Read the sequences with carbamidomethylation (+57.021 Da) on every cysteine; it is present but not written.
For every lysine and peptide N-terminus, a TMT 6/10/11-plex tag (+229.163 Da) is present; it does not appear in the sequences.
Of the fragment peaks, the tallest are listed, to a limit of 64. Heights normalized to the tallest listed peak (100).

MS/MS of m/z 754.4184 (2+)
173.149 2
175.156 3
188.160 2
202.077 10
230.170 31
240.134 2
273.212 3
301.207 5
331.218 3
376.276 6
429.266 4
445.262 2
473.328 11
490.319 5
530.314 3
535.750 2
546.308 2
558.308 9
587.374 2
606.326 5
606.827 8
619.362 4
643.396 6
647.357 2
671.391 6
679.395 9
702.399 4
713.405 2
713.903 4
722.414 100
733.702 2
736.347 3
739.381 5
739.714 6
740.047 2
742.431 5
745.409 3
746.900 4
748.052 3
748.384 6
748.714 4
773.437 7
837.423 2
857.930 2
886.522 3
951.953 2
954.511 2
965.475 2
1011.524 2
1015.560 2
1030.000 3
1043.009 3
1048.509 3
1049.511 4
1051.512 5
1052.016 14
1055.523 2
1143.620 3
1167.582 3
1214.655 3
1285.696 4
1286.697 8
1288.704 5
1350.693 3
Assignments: cleaved tag 230.170; a1 273.212; b1 301.207; y1 376.276; b2 429.266; y2 490.319; a3 530.314; b3 558.308; y3 619.362; a4 643.396; b4 671.391; y4-CH4SO 702.399; p-CH4SO++ 722.414; b5 742.431; p-H2O++ 745.409; y4-H2O 748.384; y5-CH4SO 773.437; y6-CH4SO 886.522; b7-CH4SO 954.511; y7-CH4SO 1015.560; y8-CH4SO 1143.620
Call: AQEIAM[Oxidation]ENK
Match confidence: 90%
Formula: C58[13C]8H112N14[15N]2O21S; Mass error: +6.9 ppm; Bond coverage: 8 of 8; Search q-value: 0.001; Order not shown by the fragments: none

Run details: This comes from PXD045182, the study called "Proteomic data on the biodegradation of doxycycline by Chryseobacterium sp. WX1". The sample derives from Chryseobacterium sp. P567. Experimental condition: strain: WX1; material: cells; time: 24 h; medium: doxycycline degradation medium. Cleaved with trypsin. Instrument and fragmentation method: Orbitrap Exploris 480, HCD.